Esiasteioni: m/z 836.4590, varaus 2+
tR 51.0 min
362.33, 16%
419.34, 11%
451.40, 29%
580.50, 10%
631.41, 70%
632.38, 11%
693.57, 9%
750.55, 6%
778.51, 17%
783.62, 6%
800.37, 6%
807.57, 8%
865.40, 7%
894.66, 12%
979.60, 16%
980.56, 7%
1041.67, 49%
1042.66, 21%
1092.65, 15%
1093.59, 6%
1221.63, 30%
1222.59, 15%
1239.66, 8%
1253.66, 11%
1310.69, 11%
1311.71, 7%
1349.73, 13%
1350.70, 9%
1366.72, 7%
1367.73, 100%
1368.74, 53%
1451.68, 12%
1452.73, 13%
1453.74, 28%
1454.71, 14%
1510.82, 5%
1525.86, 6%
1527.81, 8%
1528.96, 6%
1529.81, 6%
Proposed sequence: (itraq8)-GGPDFSNLEK(itraq8), confident, 99%
Precursor mass error: -3.3 ppm; Explained intensity: 57%; Cleavages seen: 8 of 9; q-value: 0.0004; Protein: NudC domain-containing protein 2 (Nudcd2, Q5M823); Position in protein: 148-157; Neutral mass: 1670.903 Da
Ion assignments: [(451.40, "y1"), (580.50, "y2"), (693.57, "y3"), (807.57, "y4"), (894.66, "y5"), (1041.67, "y6"), (1253.66, "y8"), (1310.69, "y9"), (362.33, "b1"), (419.34, "b2"), (631.41, "b4"), (778.51, "b5"), (865.40, "b6"), (979.60, "b7"), (1092.65, "b8"), (1221.63, "b9"), (750.55, "a5"), (632.38, "b4 M+1"), (980.56, "b7 M+1"), (1042.66, "y6 M+1"), (1093.59, "b8 M+1"), (1222.59, "b9 M+1"), (1311.71, "y9 M+1")]

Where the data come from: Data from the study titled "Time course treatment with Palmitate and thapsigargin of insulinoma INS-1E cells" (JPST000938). Sample from Rattus rattus. The sample: material: INS-1E insulinoma cells; strain: INS-1E. The protease used was trypsin. The peptide ions were fragmented by CID; the mass spectrometer was LTQ Orbitrap Velos. MS2 resolution: low (0.5 m/z tolerance).